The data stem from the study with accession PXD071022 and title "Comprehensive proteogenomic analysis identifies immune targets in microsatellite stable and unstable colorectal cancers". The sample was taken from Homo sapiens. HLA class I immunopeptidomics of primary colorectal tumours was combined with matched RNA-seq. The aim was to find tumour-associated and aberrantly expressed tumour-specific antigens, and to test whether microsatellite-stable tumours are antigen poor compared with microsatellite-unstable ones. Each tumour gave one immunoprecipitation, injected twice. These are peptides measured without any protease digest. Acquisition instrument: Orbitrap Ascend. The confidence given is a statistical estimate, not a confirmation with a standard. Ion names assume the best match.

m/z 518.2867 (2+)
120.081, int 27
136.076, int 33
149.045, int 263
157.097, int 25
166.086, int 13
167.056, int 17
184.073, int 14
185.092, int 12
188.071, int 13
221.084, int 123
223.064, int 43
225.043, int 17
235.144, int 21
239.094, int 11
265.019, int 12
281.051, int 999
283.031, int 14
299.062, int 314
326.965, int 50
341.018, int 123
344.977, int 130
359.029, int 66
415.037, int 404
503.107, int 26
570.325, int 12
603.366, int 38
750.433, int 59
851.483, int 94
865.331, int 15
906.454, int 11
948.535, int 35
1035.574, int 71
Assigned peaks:
851.483	y7
1035.574	parent
750.433	y6
603.366	y5
948.535	y8
120.081	Imm-F
157.097	a2
185.092	b2
Candidate: SPTFLRALM (prob. 0.90)
Chemical formula: C47H78N12O12S
Calculated mass: 1034.5583 Da
Error: +0.5 ppm
Backbone bonds with an ion: 4 of 8
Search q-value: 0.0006
Source protein: Eukaryotic translation initiation factor 4 gamma 3 (EIF4G3, O43432)
Species: Homo sapiens
Observed mass: 1034.559 Da
Order taken from the database: L5-M9